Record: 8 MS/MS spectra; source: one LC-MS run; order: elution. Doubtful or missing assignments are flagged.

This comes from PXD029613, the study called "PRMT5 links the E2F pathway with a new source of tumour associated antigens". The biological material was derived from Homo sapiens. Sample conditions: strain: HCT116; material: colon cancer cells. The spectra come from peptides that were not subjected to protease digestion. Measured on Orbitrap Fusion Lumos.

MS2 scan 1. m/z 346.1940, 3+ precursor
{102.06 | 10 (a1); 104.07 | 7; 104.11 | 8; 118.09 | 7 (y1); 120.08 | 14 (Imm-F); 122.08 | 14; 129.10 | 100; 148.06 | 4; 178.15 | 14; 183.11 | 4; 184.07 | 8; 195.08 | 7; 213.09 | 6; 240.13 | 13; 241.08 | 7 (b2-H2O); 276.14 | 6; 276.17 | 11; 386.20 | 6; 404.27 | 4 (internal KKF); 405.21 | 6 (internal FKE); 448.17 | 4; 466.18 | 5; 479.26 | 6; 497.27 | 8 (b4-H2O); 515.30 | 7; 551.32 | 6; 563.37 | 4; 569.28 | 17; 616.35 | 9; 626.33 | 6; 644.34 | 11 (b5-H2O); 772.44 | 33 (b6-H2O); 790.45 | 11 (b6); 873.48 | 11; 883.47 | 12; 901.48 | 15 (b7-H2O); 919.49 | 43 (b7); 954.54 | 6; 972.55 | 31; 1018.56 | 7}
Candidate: EEKKFKEV - 90%
Calculated monoisotopic mass: 1035.5601 Da
Mass error: +0.1 ppm
Bond coverage: 2 of 7
Species: Homo sapiens
Neutral mass: 1035.560 Da

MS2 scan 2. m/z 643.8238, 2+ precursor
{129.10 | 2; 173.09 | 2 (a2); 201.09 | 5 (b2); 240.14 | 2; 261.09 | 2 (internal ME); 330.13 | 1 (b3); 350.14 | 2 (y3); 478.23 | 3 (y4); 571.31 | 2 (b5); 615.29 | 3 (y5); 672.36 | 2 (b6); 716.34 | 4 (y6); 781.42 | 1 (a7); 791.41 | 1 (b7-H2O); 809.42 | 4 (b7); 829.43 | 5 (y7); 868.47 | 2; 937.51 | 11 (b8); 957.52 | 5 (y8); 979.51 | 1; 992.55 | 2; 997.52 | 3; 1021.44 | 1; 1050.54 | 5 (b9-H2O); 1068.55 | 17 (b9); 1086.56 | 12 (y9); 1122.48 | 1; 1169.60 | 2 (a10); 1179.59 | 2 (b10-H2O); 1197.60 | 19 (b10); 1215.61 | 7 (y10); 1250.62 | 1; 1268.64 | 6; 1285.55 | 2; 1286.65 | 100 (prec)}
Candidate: AEEKLTHKMEA - 99%
Calculated monoisotopic mass: 1285.6336 Da
Mass error: -0.5 ppm
Bond coverage: 10 of 10
Species: Homo sapiens
Neutral mass: 1285.633 Da

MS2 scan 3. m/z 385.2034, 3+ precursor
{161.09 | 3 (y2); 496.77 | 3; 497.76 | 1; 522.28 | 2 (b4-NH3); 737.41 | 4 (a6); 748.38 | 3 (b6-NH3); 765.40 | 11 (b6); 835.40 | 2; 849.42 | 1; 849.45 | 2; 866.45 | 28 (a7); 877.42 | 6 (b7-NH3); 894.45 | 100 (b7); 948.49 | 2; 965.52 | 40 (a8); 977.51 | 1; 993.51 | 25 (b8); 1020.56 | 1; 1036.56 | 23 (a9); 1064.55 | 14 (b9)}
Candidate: RERPPEEVAA - 90%
Calculated monoisotopic mass: 1152.5887 Da
Mass error: -0.3 ppm
Bond coverage: 4 of 9
Species: Homo sapiens
Neutral mass: 1152.588 Da

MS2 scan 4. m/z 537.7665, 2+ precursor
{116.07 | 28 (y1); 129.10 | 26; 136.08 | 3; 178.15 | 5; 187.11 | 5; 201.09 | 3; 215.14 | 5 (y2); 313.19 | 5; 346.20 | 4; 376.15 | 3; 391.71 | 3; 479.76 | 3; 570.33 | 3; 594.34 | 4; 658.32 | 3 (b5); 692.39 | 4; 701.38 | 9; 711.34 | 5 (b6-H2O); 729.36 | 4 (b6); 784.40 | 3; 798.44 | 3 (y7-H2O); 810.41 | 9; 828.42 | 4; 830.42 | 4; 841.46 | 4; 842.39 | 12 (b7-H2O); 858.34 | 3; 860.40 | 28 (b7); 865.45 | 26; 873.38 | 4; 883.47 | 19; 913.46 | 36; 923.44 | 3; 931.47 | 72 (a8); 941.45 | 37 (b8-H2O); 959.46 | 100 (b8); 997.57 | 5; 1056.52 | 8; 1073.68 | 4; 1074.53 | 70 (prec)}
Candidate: EEDRKAMVP - 98%
Calculated monoisotopic mass: 1073.5175 Da
Mass error: +0.8 ppm
Bond coverage: 4 of 8
Species: Homo sapiens
Neutral mass: 1073.518 Da

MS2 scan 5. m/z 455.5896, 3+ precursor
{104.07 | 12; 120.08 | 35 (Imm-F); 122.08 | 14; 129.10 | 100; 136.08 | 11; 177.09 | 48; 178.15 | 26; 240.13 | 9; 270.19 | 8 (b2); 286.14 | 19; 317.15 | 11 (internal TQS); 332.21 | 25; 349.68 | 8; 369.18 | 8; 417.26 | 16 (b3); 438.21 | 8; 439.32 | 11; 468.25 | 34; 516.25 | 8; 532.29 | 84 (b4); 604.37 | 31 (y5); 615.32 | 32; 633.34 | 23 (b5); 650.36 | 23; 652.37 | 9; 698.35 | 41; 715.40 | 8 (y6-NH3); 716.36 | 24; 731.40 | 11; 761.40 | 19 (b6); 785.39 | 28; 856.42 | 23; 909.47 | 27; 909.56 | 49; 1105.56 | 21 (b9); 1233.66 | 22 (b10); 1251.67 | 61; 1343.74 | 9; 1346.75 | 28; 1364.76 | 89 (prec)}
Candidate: RLFDTQSKEKL - 99%
Calculated monoisotopic mass: 1363.7460 Da
Mass error: +0.7 ppm
Bond coverage: 7 of 10
Species: Homo sapiens
Neutral mass: 1363.747 Da

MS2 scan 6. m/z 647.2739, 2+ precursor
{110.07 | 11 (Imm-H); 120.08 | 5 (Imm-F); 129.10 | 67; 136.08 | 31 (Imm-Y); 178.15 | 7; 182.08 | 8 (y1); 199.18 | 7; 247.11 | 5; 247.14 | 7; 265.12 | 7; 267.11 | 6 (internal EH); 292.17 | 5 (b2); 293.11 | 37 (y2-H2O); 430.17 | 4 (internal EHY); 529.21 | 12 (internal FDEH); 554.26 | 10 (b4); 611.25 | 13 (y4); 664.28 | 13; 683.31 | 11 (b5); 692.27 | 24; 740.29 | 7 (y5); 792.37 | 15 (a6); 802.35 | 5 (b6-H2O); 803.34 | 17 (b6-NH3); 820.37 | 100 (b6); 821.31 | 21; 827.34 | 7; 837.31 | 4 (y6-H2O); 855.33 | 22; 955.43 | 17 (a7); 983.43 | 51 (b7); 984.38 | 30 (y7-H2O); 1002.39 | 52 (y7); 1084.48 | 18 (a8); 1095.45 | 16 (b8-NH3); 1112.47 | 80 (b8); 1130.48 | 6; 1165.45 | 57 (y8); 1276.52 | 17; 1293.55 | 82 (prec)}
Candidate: KYFDEHYEY - 99%
Calculated monoisotopic mass: 1292.5350 Da
Mass error: -1.3 ppm
Bond coverage: 7 of 8
Species: Homo sapiens
Neutral mass: 1292.533 Da

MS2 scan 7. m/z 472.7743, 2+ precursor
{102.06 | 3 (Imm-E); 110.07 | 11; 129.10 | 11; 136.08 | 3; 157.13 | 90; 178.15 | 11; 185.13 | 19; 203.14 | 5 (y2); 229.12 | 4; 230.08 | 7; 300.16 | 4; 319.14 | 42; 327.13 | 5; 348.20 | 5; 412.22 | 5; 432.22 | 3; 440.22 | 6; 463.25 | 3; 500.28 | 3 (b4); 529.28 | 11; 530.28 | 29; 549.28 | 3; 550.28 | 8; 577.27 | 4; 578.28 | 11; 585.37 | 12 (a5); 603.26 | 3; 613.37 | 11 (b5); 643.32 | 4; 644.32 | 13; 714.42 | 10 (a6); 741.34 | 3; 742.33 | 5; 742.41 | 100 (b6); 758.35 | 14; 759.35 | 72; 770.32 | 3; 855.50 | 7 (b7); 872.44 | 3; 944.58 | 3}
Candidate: TERLIEIA - 50% / KNKELEIA - 45%
Another sequence also explains some of the peaks.
Neutral mass: 943.534 Da
Likely interfering peptide: AIDNPLHY [z=2] - b2 185.13, b3 300.16, y2 319.14, y3 432.22, y4 529.28, y5 643.32, y6 758.35

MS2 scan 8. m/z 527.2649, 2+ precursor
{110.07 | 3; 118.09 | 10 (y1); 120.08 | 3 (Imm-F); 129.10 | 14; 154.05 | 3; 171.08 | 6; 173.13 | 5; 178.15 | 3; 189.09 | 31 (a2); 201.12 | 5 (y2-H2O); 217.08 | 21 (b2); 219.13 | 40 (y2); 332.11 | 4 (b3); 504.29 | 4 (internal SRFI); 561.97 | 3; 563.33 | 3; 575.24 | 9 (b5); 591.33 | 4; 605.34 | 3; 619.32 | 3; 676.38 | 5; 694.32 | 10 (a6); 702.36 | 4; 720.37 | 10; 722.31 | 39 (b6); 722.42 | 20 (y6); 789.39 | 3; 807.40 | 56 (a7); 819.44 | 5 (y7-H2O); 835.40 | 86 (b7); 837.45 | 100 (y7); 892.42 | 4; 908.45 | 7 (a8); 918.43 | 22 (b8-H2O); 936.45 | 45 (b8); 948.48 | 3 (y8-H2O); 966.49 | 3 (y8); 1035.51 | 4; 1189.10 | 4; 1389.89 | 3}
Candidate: SEDSRFITV - 99%
Calculated monoisotopic mass: 1052.5138 Da
Mass error: +1.3 ppm
Bond coverage: 7 of 8
Species: Homo sapiens
Neutral mass: 1052.515 Da